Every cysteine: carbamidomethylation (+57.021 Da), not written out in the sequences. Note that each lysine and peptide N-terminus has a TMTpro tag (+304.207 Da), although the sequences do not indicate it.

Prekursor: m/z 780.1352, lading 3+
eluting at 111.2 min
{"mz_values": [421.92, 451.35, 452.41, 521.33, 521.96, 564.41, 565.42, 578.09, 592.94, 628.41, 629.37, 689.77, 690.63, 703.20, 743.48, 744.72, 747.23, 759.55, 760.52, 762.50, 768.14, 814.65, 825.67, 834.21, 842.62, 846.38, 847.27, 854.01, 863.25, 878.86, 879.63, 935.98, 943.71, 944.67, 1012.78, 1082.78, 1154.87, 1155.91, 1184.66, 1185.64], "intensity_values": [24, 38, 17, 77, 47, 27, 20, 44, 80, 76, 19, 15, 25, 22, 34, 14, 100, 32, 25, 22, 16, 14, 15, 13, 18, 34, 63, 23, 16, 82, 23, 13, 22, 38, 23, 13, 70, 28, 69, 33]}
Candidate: VLLLVQALPQISMPQEVR
Confidence: fairly high
Calculated monoisotopic mass: 2337.3779 Da
Precursor error: +2.5 ppm
Explained intensity: 53%
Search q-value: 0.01
Measured neutral mass: 2337.384 Da
Cleavage: one end was not made by the enzyme
Assignments:
b11²⁺	747.23
y10²⁺	592.94
y5	628.41
b8	1154.87
y10	1184.66
b13-H2O²⁺	847.27
b4	743.48
y7	846.38
y10+i	1185.64
y6	759.55
b8+i	1155.91
b10²⁺	690.63
b5²⁺	421.92
y5+i	629.37
b5	842.62
a5	814.65
b17²⁺	1082.78

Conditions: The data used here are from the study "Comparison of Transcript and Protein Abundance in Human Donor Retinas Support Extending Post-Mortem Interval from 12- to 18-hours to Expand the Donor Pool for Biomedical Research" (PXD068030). The sample comes from Homo sapiens. Sample conditions: material: retina (macular punch inferior to fovea); mixed in multiplex: post-mortem interval 12 h and 18 h, 7 donors; fraction: high pH fraction 50% acetonitrile. Cleavage enzyme: trypsin. MS instrument: Orbitrap Eclipse | fragmentation: CID. The fragment scans are low resolution (about ±0.5 m/z).